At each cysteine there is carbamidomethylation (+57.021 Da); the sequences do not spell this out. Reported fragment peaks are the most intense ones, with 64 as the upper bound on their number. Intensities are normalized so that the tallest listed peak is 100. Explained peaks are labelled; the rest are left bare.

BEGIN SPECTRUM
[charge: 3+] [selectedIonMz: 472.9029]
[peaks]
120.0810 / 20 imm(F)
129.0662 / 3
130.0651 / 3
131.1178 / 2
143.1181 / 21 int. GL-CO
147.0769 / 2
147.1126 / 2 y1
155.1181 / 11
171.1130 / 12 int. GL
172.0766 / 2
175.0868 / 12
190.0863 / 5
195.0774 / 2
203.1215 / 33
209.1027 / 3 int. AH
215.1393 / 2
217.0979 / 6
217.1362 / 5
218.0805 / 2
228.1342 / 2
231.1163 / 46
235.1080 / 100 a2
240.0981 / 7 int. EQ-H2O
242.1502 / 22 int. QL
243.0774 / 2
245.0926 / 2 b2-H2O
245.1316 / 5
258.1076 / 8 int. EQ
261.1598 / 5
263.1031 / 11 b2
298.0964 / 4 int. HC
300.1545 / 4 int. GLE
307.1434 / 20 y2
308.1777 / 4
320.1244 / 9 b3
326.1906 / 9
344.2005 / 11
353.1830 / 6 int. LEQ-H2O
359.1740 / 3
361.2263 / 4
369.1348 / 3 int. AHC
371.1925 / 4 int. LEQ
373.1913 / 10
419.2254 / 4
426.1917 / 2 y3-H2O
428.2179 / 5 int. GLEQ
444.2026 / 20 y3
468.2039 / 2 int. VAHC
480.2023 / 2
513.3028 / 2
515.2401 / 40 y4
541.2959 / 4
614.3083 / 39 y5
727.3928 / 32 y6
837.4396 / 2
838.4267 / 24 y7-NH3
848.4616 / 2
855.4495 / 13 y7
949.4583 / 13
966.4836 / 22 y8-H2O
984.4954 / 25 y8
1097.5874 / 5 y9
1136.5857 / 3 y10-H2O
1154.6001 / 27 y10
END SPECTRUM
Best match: DFGLEQLVAHCK
Confidence: firm, 99%
Next best: -
Mods: only the fixed ones
Formula: C62H97N17O19S
Calculated monoisotopic mass: 1415.6867 Da
Mass error: +0.1 ppm
Explained intensity: 71%
Bond coverage: 10 of 11
Protein match: Selenoprotein F (LOC113508371, A0A7E5X409)
Residues: 50-61
Residues the ladder does not order: D1-F2

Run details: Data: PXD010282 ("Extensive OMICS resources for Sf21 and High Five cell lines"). The study's record names Spodoptera frugiperda and Trichoplusia ni. Recorded for this sample: strain: High Five; material: cells; extract: tryptic peptides, high pH reversed-phase prefractionated; method: MaxQuant Andromeda peak list, HCD FTMS. Digestion of the proteins employed trypsin. Where isotope peaks gave a fragment's charge, it was converted to its singly charged m/z.